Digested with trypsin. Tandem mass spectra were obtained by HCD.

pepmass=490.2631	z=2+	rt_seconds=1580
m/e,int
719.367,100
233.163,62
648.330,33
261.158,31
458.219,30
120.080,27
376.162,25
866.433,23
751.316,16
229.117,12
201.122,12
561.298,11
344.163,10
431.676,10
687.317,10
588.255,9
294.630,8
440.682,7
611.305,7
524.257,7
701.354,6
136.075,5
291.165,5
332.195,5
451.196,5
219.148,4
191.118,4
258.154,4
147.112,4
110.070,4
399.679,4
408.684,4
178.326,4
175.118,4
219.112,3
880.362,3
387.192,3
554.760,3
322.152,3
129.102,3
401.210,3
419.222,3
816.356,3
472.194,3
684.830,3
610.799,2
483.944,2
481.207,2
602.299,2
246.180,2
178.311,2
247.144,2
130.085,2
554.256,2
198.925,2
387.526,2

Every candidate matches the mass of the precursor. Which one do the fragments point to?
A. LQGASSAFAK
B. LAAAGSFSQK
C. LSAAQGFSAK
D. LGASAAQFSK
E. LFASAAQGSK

E. Matches (b and y ions) = 2 for A, 2 for B, 3 for C, 2 for D and 9 for E.

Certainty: confident
Annotated peaks:
719.367 → y(8)
233.163 → a(2)
648.330 → y(7)
261.158 → b(2)
120.080 → immonium F
866.433 → y(9)
561.298 → b(6)
701.354 → y(8)-H2O
291.165 → y(3)
332.195 → b(3)
191.118 → int. FA-CO
147.112 → y(1)
219.112 → int. FA
129.102 → y(1)-H2O
401.210 → b(4)-H2O
419.222 → b(4)
130.085 → y(1)-NH3